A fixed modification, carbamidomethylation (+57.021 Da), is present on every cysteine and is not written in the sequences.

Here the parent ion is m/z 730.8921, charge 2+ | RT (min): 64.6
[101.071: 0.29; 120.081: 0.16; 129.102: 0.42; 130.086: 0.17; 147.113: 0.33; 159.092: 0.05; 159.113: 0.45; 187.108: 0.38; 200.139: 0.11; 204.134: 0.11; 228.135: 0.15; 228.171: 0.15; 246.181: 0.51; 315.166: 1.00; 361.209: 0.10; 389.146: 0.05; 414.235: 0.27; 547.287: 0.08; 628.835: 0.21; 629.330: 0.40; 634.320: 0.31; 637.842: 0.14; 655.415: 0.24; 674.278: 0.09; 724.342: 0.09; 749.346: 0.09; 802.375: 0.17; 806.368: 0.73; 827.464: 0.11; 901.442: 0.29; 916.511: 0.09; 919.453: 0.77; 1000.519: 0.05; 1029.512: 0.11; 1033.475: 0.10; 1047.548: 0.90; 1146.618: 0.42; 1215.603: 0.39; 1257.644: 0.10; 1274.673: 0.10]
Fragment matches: {"imm(Q)": 101.071, "y1-H2O": 129.102, "y1-NH3": 130.086, "y1": 147.113, "imm(W)": 159.092, "a2": 159.113, "b2": 187.108, "VQ-CO internal": 200.139, "VQ internal": 228.135, "y2-H2O": 228.171, "y2": 246.181, "b3": 315.166, "y3": 361.209, "DSW internal": 389.146, "b4": 414.235, "y4": 547.287, "y11-H2O²⁺": 628.835, "y11-NH3²⁺": 629.330, "y5": 634.320, "y11²⁺": 637.842, "b6": 655.415, "y6": 749.346, "y7": 806.368, "b8": 827.464, "y8-H2O": 901.442, "y8": 919.453, "y9": 1047.548, "y10": 1146.618, "b11": 1215.603, "y11-NH3": 1257.644, "y11": 1274.673}
Possible identities:
- SVQVKLGDSWDVK, almost certain
Molecular formula: C65H105N17O21
Precursor error: +1.7 ppm
Source protein: Pancreatic adenocarcinoma up-regulated factor (ZG16B, Q96DA0)
Residues: 52-64
Residues the ladder does not order: S1-V2

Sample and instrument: The sample comes from Homo sapiens. Conditions of this sample: material: saliva; clinical group: healthy. Digest: trypsin. These are HCD spectra.